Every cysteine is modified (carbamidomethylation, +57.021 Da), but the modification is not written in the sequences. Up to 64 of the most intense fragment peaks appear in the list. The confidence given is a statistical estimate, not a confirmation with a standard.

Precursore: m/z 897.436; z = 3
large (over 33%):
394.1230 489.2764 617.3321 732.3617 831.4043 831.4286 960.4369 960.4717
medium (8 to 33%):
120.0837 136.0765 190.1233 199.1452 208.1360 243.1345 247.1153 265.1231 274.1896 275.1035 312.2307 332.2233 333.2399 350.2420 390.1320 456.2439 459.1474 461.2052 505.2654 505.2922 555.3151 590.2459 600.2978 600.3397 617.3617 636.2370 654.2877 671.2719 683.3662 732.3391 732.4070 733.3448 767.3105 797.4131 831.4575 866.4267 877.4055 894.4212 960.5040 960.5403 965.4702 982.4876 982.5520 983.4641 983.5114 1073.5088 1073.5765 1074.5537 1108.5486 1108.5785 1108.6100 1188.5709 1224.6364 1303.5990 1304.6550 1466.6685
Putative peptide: VVIENQNNALEYDDIEVDQGSAVR, probability 0.99
PTMs: none | Molecular formula: C113H180N32O44 | Matched intensity: 51% | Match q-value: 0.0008 | Order taken from the database: E4-N5, N8-A9, L10-E11, G20-A22, V23-R24
Assignments: [(136.0765, "immonium Y"), (199.1452, "b2"), (243.1345, "int(IE)"), (274.1896, "y2"), (312.2307, "b3"), (394.1230, "int(YDD)"), (456.2439, "int(VIEN)"), (489.2764, "y5"), (555.3151, "b5"), (617.3321, "y6"), (683.3662, "b6"), (732.3617, "y7"), (797.4131, "b7"), (831.4286, "y8"), (894.4212, "b8-NH3"), (960.4717, "y9"), (965.4702, "b9-NH3"), (982.4876, "b9"), (1073.5765, "y10"), (1188.5709, "y11"), (1224.6364, "b11"), (1303.5990, "y12"), (1466.6685, "y13")]

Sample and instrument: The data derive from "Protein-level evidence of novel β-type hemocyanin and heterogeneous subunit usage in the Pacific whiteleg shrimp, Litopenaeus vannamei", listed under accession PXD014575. Species: Penaeus vannamei. The sample: material: hemolymph. The digest was prepared with trypsin. Recorded on TripleTOF 5600.